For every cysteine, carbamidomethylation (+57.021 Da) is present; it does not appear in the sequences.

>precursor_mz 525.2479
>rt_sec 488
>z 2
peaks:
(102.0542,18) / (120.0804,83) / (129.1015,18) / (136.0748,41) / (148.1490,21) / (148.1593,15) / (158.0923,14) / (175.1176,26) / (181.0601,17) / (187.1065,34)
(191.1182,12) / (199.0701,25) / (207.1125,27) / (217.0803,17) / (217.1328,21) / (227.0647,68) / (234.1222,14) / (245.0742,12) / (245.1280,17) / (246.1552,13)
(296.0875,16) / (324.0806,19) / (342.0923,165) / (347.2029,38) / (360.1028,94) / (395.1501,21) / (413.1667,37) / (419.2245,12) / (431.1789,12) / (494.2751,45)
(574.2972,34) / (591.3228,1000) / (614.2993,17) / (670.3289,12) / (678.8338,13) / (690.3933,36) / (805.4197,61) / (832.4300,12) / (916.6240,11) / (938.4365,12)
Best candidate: EDDVPFTAR
Conf.: 99%
Modifications: none
Molecular formula: C45H68N12O17
Theoretical neutral mass: 1048.4825 Da
Backbone bonds with an ion: 7 of 8
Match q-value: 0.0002
Fragment ions: a1 at 102.0542, immonium F at 120.0804, y1-NH3 at 158.0923, y1 at 175.1176, a2 at 217.0803, int. PF-CO at 217.1328, b2-H2O at 227.0647, b2 at 245.0742, int. PF at 245.1280, y2 at 246.1552, b3-H2O at 342.0923, y3 at 347.2029, b3 at 360.1028, y4 at 494.2751, y5-NH3 at 574.2972, y5 at 591.3228, y6 at 690.3933, y7 at 805.4197

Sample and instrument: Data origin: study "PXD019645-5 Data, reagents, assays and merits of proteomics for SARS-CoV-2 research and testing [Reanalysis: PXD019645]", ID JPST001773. The digest was prepared with trypsin. The experiment used Orbitrap Fusion Lumos as its mass spectrometer.